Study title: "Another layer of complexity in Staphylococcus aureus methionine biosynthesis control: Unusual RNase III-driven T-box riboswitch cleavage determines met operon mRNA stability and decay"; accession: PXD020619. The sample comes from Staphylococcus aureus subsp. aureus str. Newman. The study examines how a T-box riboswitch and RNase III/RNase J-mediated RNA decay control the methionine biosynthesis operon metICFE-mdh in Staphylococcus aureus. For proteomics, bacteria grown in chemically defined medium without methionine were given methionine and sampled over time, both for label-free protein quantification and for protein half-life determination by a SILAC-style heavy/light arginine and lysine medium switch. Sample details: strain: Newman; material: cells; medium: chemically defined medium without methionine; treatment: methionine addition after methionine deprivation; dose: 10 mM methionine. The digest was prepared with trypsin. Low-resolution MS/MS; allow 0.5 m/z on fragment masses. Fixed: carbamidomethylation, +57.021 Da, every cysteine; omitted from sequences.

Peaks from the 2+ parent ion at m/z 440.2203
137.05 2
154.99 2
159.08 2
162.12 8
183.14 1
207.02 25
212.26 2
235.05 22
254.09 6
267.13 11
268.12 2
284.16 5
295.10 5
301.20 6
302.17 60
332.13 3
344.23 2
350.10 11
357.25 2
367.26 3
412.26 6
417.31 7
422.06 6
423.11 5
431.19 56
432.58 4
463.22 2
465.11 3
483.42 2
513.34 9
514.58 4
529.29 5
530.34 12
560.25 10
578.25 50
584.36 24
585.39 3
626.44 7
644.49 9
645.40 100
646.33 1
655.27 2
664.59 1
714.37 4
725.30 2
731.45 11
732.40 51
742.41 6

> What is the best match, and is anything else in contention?
FSDLDFK[Label:13C(6)15N(2)] (0.99)

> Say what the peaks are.
y1-H2O: 137.05
a2: 207.02
b2: 235.05
y2-H2O: 284.16
y2: 302.17
b3-H2O: 332.13
b3: 350.10
y3: 417.31
precursor-H2O^2: 431.19
b4: 463.22
y4-NH3: 513.34
y4: 530.34
b5-H2O: 560.25
b5: 578.25
y5: 645.40
y5 M+1: 646.33
y6-H2O: 714.37
b6: 725.30
y6: 732.40

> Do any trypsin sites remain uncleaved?
None present.

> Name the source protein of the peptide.
D-isomer specific 2-hydroxyacid dehydrogenase family protein (NWMN_1754, A0A0H3KDL7), residues 20 to 26.

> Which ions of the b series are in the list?
b2, b3, b4, b5 and b6.

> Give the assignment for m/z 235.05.
Ion b2 is the peak at m/z 235.05: the first 2 residues (FS), charge 1+.